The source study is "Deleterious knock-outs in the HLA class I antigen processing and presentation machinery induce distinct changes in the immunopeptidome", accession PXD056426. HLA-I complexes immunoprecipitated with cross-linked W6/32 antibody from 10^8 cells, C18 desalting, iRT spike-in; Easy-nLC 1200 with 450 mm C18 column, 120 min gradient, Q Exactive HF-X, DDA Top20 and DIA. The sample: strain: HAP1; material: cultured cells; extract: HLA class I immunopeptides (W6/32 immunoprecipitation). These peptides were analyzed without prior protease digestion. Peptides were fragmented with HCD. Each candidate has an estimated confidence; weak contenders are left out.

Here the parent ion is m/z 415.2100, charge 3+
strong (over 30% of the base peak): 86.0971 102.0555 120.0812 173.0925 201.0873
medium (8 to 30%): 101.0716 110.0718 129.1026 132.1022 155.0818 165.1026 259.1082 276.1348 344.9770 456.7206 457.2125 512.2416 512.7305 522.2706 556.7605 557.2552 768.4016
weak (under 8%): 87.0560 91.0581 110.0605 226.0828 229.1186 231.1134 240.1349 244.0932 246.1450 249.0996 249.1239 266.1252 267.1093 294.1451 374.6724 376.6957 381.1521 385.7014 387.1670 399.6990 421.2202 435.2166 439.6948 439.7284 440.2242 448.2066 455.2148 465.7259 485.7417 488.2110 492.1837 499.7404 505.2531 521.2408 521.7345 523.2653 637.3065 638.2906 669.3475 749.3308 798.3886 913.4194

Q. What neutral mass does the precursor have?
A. 1242.608 Da. Working: subtract the proton mass 1.00728 from the m/z, then multiply by 3.

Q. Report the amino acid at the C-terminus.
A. It is leucine or isoleucine (L/I).

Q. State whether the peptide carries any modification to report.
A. None.

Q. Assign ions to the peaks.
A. {"132.1022": "y1 +L", "246.1450": "y2 +N", "768.4016": "y6", "522.2706": "y8++ +FQ", "201.0873": "b2 +AE", "435.2166": "b7++", "499.7404": "b8++ +E", "556.7605": "b9++ +N", "229.1186": "y2-NH3", "439.7284": "y7-H2O++", "440.2242": "y7-NH3++", "294.1451": "b5-NH3++", "173.0925": "a2", "226.0828": "internal EN-H2O", "244.0932": "internal EN", "249.0996": "internal HE-H2O", "266.1252": "internal QH", "267.1093": "internal HE", "276.1348": "internal FQ", "381.1521": "internal HEN", "523.2653": "internal KQHE", "86.0971": "L/I immonium", "87.0560": "N immonium", "101.0716": "Q immonium", "102.0555": "E immonium", "110.0718": "H immonium", "120.0812": "F immonium"}

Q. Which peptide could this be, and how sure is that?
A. AEFQKQHENL
Match confidence: 99%
Competing matches: -

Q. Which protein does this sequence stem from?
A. Histone deacetylase 9 (HDAC9, Q9UKV0), residues 66 to 75.